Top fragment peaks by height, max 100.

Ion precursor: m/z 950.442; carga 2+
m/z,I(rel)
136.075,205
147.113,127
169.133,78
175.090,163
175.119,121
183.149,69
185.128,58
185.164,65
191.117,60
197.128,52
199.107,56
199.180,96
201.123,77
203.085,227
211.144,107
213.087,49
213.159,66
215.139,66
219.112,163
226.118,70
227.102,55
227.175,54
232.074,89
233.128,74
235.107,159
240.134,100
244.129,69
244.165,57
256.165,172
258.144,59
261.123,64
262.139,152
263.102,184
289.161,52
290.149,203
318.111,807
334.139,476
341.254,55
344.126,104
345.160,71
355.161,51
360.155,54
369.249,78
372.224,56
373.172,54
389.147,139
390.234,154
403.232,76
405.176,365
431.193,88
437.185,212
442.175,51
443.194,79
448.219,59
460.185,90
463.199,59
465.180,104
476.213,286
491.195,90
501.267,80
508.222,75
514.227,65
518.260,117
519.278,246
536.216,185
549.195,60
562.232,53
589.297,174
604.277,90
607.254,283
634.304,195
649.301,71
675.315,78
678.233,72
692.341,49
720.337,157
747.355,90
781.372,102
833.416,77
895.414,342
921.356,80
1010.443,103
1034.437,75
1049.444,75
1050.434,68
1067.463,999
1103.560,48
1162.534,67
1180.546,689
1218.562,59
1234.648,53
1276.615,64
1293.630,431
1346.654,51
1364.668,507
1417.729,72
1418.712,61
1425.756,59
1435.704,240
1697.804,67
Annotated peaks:
147.113 → y1 +K
262.139 → y2 +D
390.234 → y3 +K
519.278 → y4 +E
634.304 → y5 +D
781.372 → y6 +F
895.414 → y7 +N
1010.443 → y8 +D
1067.463 → y9 +G
1180.546 → y10 +L
1293.630 → y11 +L
1364.668 → y12 +A
1435.704 → y13 +A
1697.804 → y15 +DF
203.085 → b2 +MA
318.111 → b3 +D
465.180 → b4 +F
536.216 → b5 +A
607.254 → b6 +A
720.337 → b7 +L
833.416 → b8 +L
244.129 → y2-H2O
372.224 → y3-H2O
501.267 → y4-H2O
1049.444 → y9-H2O
1050.434 → y9-NH3
1162.534 → y10-H2O
1276.615 → y11-NH3
1346.654 → y12-H2O
175.090 → a2
437.185 → a4
508.222 → a5
692.341 → a7
185.128 → int. AL
191.117 → int. FA-CO
199.180 → int. LL-CO
219.112 → int. FA
227.175 → int. LL
235.107 → int. DF-CO
240.134 → int. EK-H2O
256.165 → int. AAL
258.144 → int. EK
263.102 → int. DF
290.149 → int. FAA
334.139 → int. ADF
355.161 → int. DEK-H2O
369.249 → int. AALL
373.172 → int. DEK
403.232 → int. FAAL
405.176 → int. ADFA
Candidate: MADFAALLGDNFDEKDK
Assignment confidence: 99%
PTMs: none | Chemical formula: C83H126N20O29S | Theoretical neutral mass: 1898.8720 Da | Intensity explained: 70% | Bonds covered: 15 of 16 | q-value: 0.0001 | Protein: Copper amine oxidase-like domain-containing protein (Cthe_1912, A3DGQ2) | Protein's organism: Acetivibrio thermocellus

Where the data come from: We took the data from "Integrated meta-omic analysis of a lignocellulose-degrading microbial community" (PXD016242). Proteins were subjected to digestion with trypsin. Which instrument and fragmentation? Q Exactive and HCD.